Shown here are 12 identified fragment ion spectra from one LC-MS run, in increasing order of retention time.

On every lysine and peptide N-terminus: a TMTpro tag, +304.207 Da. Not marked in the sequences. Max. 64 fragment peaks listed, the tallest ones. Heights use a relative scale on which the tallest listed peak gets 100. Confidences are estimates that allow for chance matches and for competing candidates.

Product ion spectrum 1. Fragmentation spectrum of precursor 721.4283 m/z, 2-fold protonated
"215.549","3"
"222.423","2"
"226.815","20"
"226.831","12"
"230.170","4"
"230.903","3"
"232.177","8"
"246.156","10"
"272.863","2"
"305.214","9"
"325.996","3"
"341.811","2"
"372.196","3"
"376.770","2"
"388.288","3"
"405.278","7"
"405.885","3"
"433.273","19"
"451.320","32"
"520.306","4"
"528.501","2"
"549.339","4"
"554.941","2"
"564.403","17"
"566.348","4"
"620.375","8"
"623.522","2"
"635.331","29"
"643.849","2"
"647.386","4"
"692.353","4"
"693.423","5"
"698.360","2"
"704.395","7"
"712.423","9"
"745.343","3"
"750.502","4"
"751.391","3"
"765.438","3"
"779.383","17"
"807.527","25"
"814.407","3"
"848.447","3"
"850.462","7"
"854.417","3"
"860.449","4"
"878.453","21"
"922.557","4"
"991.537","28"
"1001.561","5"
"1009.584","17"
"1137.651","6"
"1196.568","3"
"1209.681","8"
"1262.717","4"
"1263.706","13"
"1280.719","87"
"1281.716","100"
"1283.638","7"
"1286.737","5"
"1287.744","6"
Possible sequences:
  QSDGSVLK (99%)
Interpreted peaks:
305.214 tag ion
405.278 a1
433.273 b1
451.320 y1
520.306 b2
564.403 y2
635.331 b3
692.353 b4
712.423 precursor-H2O²⁺
750.502 y4
751.391 a5
779.383 b5
807.527 y5
850.462 a6
860.449 b6-H2O
878.453 b6
922.557 y6
991.537 b7
1009.584 y7

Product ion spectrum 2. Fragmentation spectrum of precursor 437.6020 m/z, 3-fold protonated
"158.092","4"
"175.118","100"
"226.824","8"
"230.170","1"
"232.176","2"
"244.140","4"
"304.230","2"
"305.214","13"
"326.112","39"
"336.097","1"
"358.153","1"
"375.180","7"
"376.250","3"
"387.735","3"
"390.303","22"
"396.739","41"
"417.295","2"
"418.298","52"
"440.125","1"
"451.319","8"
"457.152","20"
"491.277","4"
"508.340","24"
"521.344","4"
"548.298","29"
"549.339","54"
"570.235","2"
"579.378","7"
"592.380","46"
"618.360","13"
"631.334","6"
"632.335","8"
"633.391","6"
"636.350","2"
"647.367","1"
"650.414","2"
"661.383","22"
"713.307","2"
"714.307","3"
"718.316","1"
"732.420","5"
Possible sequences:
  ADGLAAGK (99%)
Interpreted peaks:
305.214 tag ion
376.250 b1
451.319 y1
491.277 b2
508.340 y2
548.298 b3
579.378 y3
633.391 y4-NH3
650.414 y4
661.383 b4
732.420 b5

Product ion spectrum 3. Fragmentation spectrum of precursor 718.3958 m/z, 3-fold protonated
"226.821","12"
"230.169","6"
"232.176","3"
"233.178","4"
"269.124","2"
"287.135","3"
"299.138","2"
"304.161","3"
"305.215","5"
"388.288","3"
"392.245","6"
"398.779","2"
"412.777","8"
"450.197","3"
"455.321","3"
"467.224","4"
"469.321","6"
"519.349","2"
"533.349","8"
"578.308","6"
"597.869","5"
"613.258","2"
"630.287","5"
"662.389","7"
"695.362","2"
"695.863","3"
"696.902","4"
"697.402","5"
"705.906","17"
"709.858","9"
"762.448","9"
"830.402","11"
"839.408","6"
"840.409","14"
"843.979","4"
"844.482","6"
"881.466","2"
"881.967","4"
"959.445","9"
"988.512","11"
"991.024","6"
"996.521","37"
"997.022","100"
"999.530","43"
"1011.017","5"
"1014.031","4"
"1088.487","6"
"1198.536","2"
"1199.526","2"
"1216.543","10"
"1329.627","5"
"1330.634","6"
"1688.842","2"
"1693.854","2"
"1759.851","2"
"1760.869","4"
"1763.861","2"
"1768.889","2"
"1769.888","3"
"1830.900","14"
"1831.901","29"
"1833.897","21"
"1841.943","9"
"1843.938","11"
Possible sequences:
  SKIQEESLYYER (99%)
Interpreted peaks:
287.135 y2-NH3
304.161 y2
305.215 tag ion
392.245 b1
412.777 b2²⁺
450.197 y3-NH3
467.224 y3
469.321 b3²⁺
533.349 b4²⁺
597.869 b5²⁺
613.258 y4-NH3
630.287 y4
662.389 b6²⁺
696.902 b7-H2O²⁺
697.402 b7-H2O²⁺+i
705.906 b7²⁺
762.448 b8²⁺
830.402 y6
843.979 b9²⁺
844.482 b9²⁺+i
881.466 y11²⁺
959.445 y7
1088.487 y8
1198.536 y9-H2O
1199.526 y9-NH3
1216.543 y9
1329.627 y10
1330.634 y10+i

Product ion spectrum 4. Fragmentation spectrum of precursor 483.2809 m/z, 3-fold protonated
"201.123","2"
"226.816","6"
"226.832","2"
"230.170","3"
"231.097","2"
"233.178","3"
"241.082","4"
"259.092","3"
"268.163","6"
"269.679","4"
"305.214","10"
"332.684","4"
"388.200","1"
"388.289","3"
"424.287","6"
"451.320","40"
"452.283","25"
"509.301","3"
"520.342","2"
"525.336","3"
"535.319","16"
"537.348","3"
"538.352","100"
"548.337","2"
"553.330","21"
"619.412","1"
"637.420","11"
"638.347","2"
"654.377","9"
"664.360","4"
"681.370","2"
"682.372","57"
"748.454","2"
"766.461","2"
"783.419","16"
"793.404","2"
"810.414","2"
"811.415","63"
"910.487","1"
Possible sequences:
  FTEEVSK (99%)
Interpreted peaks:
231.097 int TE
241.082 int EE-H2O
259.092 int EE
269.679 y2²⁺
305.214 tag ion
424.287 a1
451.320 y1
452.283 b1
520.342 y2-H2O
525.336 a2
535.319 b2-H2O
538.352 y2
553.330 b2
619.412 y3-H2O
637.420 y3
654.377 a3
664.360 b3-H2O
682.372 b3
748.454 y4-H2O
766.461 y4
783.419 a4
793.404 b4-H2O
811.415 b4
910.487 b5

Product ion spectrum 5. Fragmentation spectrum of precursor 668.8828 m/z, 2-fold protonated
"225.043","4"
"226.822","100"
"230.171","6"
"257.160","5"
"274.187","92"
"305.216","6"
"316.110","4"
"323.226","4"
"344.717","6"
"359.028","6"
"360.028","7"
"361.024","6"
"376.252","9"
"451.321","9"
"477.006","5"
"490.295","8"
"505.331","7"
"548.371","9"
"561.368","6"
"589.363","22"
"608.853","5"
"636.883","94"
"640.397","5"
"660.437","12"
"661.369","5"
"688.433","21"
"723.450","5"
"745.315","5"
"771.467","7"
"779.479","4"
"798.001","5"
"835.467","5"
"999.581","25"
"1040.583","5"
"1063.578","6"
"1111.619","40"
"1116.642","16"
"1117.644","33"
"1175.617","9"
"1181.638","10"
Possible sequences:
  ANVVM[Oxidation]IDVR (99%)
Interpreted peaks:
257.160 y2-NH3
274.187 y2
305.216 tag ion
376.252 b1
490.295 b2
561.368 a3
589.363 b3
636.883 precursor-CH4SO²⁺
660.437 a4
688.433 b4
771.467 b5-CH4SO
835.467 b5
999.581 b7-CH4SO
1063.578 b7

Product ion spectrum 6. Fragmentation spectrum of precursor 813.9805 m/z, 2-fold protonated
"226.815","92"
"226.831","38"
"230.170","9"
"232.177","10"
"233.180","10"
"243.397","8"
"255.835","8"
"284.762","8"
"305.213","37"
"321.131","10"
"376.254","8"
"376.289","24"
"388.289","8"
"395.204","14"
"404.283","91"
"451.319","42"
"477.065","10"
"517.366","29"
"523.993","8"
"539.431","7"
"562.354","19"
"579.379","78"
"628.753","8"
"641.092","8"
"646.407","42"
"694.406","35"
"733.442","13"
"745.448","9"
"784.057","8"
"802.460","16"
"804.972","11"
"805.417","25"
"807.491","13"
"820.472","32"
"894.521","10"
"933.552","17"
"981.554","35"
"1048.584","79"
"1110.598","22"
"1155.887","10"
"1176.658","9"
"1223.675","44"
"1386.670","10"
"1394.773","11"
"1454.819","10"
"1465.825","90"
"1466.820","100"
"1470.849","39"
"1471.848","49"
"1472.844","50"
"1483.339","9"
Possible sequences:
  VLESSIDQK (99%)
Interpreted peaks:
305.213 tag ion
376.289 a1
404.283 b1
451.319 y1
517.366 b2
562.354 y2-NH3
579.379 y2
646.407 b3
694.406 y3
733.442 b4
802.460 b5-H2O
804.972 precursor-H2O²⁺
807.491 y4
820.472 b5
894.521 y5
933.552 b6
981.554 y6
1048.584 b7
1110.598 y7
1223.675 y8

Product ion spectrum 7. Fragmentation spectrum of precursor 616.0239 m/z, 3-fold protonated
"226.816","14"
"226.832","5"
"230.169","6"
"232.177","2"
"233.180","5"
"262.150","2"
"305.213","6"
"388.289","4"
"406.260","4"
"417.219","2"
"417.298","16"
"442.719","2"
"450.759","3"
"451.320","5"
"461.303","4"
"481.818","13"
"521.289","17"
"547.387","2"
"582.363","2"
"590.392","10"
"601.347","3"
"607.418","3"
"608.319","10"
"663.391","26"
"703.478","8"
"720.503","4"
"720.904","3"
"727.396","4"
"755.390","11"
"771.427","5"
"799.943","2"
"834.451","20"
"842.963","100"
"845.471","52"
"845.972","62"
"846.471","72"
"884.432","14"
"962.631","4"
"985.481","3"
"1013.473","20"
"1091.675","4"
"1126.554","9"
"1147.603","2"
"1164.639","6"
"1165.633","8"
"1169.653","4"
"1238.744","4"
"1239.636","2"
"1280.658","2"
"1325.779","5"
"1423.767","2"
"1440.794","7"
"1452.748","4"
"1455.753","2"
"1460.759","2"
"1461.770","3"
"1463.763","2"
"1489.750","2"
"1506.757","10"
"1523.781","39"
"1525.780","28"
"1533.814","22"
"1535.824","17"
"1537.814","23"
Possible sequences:
  TDSFEEIIKR (99%)
Interpreted peaks:
305.213 tag ion
406.260 b1
417.298 y4²⁺
481.818 y5²⁺
521.289 b2
590.392 y2-NH3
607.418 y2
608.319 b3
663.391 y8²⁺
703.478 y3-NH3
720.503 y3
720.904 y9²⁺
727.396 a4
755.390 b4
884.432 b5
962.631 y5
985.481 a6
1013.473 b6
1091.675 y6
1126.554 b7
1238.744 y7
1239.636 b8
1325.779 y8
1423.767 y9-NH3
1440.794 y9

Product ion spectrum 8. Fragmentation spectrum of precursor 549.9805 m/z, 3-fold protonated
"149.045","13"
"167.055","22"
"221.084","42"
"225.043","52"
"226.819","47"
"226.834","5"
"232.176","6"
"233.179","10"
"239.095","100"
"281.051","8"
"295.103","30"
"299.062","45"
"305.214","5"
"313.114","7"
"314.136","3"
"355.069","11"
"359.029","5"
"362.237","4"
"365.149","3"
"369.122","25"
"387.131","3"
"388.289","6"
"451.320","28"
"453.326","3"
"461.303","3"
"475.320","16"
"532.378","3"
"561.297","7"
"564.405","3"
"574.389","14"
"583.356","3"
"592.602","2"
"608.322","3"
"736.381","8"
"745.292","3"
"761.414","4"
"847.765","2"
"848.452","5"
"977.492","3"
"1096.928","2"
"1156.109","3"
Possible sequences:
  GLVPESSISELGR (90%)
Interpreted peaks:
305.214 tag ion
362.237 b1
475.320 b2
561.297 y5
574.389 b3
761.414 y7
848.452 y8
977.492 y9

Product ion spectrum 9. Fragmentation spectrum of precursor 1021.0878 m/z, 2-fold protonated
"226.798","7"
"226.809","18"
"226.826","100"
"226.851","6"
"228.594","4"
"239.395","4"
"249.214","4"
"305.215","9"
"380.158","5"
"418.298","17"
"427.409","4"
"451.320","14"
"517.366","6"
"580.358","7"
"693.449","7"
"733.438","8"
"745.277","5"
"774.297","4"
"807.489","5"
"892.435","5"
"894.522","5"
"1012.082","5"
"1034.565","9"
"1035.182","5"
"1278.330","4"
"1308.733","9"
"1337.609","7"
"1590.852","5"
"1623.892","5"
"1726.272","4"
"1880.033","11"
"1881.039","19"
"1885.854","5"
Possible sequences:
  IVTDTAELSNLEK (99%)
Interpreted peaks:
305.215 tag ion
418.298 b1
451.320 y1
517.366 b2
580.358 y2
693.449 y3
733.438 b4
807.489 y4
894.522 y5
1012.082 precursor-H2O²⁺
1034.565 b7
1308.733 y9
1590.852 b12

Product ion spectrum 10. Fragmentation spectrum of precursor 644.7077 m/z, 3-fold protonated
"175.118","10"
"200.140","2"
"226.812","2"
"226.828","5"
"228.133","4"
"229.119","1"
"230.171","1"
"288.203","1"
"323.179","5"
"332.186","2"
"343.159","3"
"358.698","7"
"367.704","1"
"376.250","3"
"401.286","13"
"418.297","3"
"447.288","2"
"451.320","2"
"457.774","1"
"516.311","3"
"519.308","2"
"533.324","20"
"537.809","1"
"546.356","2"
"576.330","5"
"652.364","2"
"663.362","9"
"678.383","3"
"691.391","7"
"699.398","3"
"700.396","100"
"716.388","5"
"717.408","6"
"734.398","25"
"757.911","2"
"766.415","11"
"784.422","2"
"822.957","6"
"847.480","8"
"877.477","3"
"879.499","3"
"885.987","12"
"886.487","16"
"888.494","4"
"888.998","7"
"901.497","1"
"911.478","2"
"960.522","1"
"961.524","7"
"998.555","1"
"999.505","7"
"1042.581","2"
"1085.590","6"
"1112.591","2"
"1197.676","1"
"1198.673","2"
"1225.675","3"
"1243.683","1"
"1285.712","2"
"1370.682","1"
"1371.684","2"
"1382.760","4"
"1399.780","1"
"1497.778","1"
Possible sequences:
  IDPSISTIREDLIR (99%)
Interpreted peaks:
175.118 y1
229.119 int DL
288.203 y2
323.179 y5²⁺
401.286 y3
418.297 b1
457.774 y7²⁺
516.311 y4
533.324 b2
691.391 y12-H2O²⁺
699.398 b4-H2O
700.396 y12²⁺
717.408 b4
757.911 y13²⁺
766.415 b11²⁺
784.422 y6-NH3
822.957 b12²⁺
879.499 b13²⁺
998.555 y8-NH3
1085.590 y9-NH3
1198.673 y10-NH3
1285.712 y11-NH3
1382.760 y12-NH3
1399.780 y12
1497.778 y13-NH3

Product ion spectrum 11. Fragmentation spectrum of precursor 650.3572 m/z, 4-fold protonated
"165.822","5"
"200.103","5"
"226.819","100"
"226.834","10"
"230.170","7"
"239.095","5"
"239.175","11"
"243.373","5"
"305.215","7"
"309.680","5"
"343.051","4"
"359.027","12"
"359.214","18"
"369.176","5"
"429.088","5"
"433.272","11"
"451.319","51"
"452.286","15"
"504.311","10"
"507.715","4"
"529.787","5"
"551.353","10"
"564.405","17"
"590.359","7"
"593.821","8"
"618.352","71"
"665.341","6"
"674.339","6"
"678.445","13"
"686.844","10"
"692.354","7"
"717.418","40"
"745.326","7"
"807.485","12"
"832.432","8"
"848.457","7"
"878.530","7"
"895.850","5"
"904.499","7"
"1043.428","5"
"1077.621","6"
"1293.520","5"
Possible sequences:
  GAANVMTSVDASLAQAENLK (99%)
Interpreted peaks:
200.103 int AQ
305.215 tag ion
433.272 b2
451.319 y1
504.311 b3
564.405 y2
590.359 a4
618.352 b4
678.445 y3
717.418 b5
807.485 y4
848.457 b6
878.530 y5
1077.621 y7

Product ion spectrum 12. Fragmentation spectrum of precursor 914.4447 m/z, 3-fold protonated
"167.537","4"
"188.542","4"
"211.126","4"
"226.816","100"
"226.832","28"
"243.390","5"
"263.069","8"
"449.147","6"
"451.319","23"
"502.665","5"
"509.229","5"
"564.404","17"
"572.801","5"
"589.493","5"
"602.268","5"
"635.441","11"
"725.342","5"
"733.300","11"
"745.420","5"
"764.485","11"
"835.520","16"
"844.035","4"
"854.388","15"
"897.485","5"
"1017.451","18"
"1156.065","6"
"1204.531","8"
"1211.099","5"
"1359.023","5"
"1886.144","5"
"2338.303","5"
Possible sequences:
  M[Oxidation]GSEEYWDM[Oxidation]AEGALAEALK (90%)
Interpreted peaks:
449.147 int WDM[Oxidation]
451.319 y1
564.404 y2
635.441 y3
725.342 b4
764.485 y4
835.520 y5
854.388 b5
1017.451 b6

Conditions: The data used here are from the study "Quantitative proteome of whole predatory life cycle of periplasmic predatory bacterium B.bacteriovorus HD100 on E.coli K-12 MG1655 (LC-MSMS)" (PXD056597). Species sampled: Bdellovibrio bacteriovorus HD100. The sample: strain: HD100 and K-12 MG1655; material: cell pellet; genotype: wild type; medium: Ca/HEPES buffer. Proteins were cut into peptides with trypsin. Which instrument? Orbitrap Fusion Lumos.